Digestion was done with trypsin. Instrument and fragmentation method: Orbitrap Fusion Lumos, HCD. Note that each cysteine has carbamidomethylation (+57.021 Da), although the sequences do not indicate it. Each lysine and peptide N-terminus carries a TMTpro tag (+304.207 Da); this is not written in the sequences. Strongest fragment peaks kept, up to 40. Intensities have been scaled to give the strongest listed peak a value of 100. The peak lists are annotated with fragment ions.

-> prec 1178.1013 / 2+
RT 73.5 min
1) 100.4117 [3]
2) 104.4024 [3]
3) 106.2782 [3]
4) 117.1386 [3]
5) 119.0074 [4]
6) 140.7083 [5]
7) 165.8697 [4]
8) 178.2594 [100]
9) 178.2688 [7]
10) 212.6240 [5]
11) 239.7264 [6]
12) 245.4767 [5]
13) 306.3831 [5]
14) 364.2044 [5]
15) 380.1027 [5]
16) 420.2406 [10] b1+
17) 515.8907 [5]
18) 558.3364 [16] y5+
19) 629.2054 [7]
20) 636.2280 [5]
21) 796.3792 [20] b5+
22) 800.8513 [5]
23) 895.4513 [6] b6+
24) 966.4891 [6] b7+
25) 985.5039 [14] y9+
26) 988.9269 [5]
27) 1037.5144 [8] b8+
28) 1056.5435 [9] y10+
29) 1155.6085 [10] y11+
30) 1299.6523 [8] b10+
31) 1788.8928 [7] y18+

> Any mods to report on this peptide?
Nope.

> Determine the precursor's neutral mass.
Multiplying (m/z − 1.00728) by 2 gives a neutral mass of 2354.188 Da.

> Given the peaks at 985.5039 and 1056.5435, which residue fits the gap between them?
The two peaks differ by 71.0396; this matches alanine (A), residue mass 71.0371.

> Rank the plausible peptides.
{"DFGGDVAAYVAPTNDLNGVR": 0.99}